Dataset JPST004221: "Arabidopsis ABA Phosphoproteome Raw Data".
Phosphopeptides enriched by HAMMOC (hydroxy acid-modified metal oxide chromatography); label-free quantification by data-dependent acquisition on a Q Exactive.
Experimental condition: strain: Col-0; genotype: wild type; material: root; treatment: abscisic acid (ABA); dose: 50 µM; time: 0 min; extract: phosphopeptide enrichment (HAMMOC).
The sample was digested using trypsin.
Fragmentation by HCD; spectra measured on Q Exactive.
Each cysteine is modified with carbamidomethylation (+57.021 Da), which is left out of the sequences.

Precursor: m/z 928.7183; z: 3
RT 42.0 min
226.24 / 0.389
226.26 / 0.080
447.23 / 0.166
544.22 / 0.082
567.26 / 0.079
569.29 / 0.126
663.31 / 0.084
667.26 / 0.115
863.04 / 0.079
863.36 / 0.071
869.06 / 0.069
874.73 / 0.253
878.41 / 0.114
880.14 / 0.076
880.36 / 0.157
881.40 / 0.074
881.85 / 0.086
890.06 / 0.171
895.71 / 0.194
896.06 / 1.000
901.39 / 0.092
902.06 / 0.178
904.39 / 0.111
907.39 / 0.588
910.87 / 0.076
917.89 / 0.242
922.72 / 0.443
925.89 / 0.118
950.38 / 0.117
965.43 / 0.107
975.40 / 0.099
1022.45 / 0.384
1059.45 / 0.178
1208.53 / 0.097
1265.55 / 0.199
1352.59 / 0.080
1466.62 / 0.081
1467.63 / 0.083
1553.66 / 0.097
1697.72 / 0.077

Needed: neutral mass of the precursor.
Mass (neutral) 2783.133 Da, computed as (m/z − 1.00728) × 3.

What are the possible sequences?
VPM[+15.9949]RS[+79.9663]PADHGSSGGSGWGSSQSEGGWK
Confidence: high, 99%

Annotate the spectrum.
896.06 precursor-98^3, 907.39 precursor-64^3, 922.72 precursor-18^3, 1022.45 y10, 917.89 y19^2, 1265.55 y12, 1059.45 y22^2, 447.23 y4, 569.29 b5-98, 950.38 b8, 667.26 b5, 878.41 y8, 965.43 y9, 975.40 y20^2, 1208.53 y11, 1553.66 y16, 881.85 b17^2, 663.31 y6, 1467.63 y15 isotope, 544.22 b9^2, 1466.62 y15, 1352.59 y13, 567.26 b11-98^2, 1697.72 y18

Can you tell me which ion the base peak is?
Peak at m/z 896.06, assigned precursor-98^3: the whole peptide after loss of phosphoric acid.

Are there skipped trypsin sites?
The count is 1, after R4.

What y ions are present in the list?
y4, y6, y8, y9, y10, y11, y12, y13, y15, y16, y18, y19, y20 and y22.